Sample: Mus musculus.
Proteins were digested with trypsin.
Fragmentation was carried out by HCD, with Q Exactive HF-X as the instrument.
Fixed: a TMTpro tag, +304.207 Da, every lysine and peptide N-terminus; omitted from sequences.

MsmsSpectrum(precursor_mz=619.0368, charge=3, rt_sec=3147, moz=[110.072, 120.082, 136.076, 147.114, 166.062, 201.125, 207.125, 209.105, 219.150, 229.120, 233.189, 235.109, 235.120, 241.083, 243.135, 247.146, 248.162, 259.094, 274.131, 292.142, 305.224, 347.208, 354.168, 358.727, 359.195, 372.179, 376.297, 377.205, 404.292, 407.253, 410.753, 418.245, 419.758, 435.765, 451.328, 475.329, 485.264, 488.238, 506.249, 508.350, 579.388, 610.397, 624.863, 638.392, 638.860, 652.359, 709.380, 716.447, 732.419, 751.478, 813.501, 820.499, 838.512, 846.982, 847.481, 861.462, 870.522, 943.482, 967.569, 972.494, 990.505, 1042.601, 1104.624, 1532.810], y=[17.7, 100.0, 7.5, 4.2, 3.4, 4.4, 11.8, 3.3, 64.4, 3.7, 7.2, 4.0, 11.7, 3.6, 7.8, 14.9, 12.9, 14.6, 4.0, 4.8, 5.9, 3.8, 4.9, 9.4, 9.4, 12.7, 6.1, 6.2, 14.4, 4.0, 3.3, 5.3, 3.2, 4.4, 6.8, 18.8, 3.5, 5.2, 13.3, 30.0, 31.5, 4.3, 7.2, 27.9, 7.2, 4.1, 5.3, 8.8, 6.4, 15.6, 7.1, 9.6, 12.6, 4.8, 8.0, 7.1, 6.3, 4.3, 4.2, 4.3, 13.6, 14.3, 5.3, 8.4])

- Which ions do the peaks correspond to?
  - y1, 451.328
- y2, 508.350
- y3, 579.388
- y4, 716.447
- y4^2, 358.727
- y5, 813.501
- y5^2, 407.253
- y6, 870.522
- y6^2, 435.765
- y8, 1104.624
- b1, 404.292
- b2, 475.329
- b3, 638.392
- b4, 751.478
- b5, 838.512
- b7, 1042.601
- b9^2, 638.860
- b5-H2O, 820.499
- b6-H2O, 967.569
- a1, 376.297
- a3, 610.397
- internal IS, 201.125
- internal PH-CO, 207.125
- internal HA, 209.105
- internal AY, 235.109
- internal PH, 235.120
- internal GPH, 292.142
- imm. H, 110.072
- imm. F, 120.082
- imm. Y, 136.076

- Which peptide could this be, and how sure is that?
  VAYISFGPHAGK
ID confidence: 0.99

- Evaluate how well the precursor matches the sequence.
  By calculation the m/z is 619.0289, which means an error of +12.7 ppm.

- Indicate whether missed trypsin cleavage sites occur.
  None.